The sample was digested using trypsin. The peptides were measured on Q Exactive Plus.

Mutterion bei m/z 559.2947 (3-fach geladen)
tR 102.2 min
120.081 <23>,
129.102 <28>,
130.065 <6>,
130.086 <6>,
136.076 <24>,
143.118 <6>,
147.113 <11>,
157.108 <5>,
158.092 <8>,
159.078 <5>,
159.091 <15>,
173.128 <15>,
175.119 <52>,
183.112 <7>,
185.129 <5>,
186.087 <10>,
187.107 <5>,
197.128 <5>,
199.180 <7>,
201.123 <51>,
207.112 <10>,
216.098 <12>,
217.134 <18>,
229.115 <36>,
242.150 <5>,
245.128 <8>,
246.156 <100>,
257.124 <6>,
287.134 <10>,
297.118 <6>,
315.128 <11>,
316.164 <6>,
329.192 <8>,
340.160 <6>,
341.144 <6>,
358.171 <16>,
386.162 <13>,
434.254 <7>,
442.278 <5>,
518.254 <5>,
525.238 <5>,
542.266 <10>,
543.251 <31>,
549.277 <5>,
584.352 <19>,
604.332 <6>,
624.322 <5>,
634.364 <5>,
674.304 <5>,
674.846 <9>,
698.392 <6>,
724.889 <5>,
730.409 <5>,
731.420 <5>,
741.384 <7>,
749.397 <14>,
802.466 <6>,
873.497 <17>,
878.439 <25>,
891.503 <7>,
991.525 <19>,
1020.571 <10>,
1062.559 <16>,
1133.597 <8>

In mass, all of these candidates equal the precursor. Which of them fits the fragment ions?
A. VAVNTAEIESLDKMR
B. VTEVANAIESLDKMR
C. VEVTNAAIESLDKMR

C, i.e. VEVTNAAIESLDKMR.

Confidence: near certain, 99%
Marked peaks: 175.119 is y1, 201.123 is a2, 229.115 is b2, 878.439 is y7, 991.525 is y8, 358.171 is TNAA internal, 1062.559 is y9, 749.397 is y6, 287.134 is TNA internal, 674.846 is y12^2+, 158.092 is y1-17, 1133.597 is y10, 434.254 is y3, 257.124 is NAA internal, 624.322 is y11^2+, 549.277 is y4, 157.108 is y1-18